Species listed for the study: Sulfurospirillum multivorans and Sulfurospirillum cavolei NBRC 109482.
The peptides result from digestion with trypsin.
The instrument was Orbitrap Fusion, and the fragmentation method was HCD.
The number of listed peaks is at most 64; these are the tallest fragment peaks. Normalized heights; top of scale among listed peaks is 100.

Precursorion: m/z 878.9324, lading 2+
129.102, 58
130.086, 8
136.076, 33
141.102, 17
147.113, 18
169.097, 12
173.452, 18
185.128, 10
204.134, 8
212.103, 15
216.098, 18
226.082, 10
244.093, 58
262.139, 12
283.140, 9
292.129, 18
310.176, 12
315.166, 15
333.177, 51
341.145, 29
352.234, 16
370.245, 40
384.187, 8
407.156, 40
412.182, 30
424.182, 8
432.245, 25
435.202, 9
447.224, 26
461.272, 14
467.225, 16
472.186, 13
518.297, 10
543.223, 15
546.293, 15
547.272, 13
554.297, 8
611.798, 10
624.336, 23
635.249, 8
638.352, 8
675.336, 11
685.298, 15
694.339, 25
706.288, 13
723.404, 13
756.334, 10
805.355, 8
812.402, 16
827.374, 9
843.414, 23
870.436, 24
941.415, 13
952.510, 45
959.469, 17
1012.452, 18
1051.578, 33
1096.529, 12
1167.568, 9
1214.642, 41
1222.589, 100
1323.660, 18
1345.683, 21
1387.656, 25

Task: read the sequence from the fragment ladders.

Charge 2+ and m/z 878.9324 put the neutral mass of the precursor at 1755.850 Da.

For the y series, read from the C-terminus and start from water plus a proton (19.018):
y1 147.113: +128.095 = K
y2 262.139: +115.026 = D
y3 333.177: +71.038 = A
y4 461.272: +128.095 = K
y5 624.336: +163.064 = Y
y6 723.404: +99.068 = V
y8 952.510: +229.106 = a gap that may be Q + T (this step gives no order)
y9 1051.578: +99.068 = V
y10 1214.642: +163.064 = Y
y11 1345.683: +131.041 = M
Mass difference, last y ion to MH+: 411.17 = a gap of unknown composition

For the b series, read from the N-terminus and start from a proton (1.007):
b2 169.097: +168.090 = a gap that may be A + P (this step gives no order)
b3 283.140: +114.043 = N
b4 412.182: +129.042 = E
b5 543.223: +131.041 = M
b6 706.288: +163.065 = Y
b7 805.355: +99.067 = V

Sequence with mass gaps: [168.090 Da]NEMYV[229.106 Da]VYKADK.

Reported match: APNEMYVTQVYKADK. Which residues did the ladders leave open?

168.090 = AP (calculated 168.090)
229.106 = TQ (calculated 229.106)
Calculated mass 1755.850 Da; observed 1755.850 Da.

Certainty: 99%
Labelled peaks:
129.102  y1-H2O
130.086  y1-NH3
136.076  Imm-Y
141.102  a2
147.113  y1
169.097  b2
262.139  y2
283.140  b3
315.166  y3-H2O
333.177  y3
341.145  internal PNE
384.187  a4
412.182  b4
461.272  y4
472.186  internal PNEM
543.223  b5
624.336  y5
635.249  internal PNEMY
706.288  b6
723.404  y6
805.355  b7
843.414  y14^2+
952.510  y8
1051.578  y9
1214.642  y10
1345.683  y11